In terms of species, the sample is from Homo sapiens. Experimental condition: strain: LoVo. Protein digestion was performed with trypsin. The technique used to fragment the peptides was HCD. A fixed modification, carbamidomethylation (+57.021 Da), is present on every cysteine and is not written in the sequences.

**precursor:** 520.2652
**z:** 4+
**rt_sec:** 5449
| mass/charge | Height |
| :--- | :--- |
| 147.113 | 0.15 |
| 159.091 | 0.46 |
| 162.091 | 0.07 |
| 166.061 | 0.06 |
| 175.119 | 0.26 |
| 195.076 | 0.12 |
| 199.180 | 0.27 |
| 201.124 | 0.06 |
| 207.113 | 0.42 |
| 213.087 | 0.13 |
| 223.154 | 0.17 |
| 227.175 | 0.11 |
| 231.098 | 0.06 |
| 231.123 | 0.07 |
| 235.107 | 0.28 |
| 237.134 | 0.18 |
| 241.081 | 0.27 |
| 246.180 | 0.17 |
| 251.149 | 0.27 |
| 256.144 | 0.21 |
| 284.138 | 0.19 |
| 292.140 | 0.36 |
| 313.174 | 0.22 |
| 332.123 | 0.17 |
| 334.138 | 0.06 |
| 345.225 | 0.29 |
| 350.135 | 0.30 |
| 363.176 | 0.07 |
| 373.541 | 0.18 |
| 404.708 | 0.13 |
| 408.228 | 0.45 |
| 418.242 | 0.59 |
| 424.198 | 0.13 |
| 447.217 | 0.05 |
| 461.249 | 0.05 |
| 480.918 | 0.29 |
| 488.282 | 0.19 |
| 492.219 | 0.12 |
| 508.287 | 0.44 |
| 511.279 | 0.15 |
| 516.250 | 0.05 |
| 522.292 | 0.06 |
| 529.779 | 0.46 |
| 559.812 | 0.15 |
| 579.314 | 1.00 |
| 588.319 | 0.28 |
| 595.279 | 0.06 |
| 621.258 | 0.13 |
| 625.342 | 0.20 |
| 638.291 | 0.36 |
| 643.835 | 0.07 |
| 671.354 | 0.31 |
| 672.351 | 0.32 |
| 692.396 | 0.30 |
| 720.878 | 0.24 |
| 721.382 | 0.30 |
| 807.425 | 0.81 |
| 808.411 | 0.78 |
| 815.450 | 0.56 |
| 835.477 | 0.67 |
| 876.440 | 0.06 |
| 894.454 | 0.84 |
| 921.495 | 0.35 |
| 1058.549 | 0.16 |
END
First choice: [+43.0058]-KHAEEPWVHLHYYGLR
Confidence in the match: 0.99
PTMs: carbamylation on the N-terminus | Molecular formula: C97H136N28O24 | Monoisotopic mass: 2077.0282 Da | Mass error: +1.7 ppm | Matched intensity: 41% | Bond coverage: 10 of 15 | Organism: Homo sapiens | Measured neutral mass: 2077.032 Da
Assigned peaks: y1 at 175.12, y3 at 345.23, y4 at 508.29, y5 at 671.35, y6 at 808.41, y6²⁺ at 404.71, y7 at 921.50, y7²⁺ at 461.25, y8 at 1058.55, y8²⁺ at 529.78, y9²⁺ at 579.31, y10²⁺ at 672.35, y11²⁺ at 720.88, y11³⁺ at 480.92, b5 at 638.29, y14-H2O²⁺ at 876.44, b2-NH3 at 292.14, b3-NH3 at 363.18, b4-NH3 at 492.22, b5-NH3 at 621.26, imm(W) at 159.09, y11²⁺ M+1 at 721.38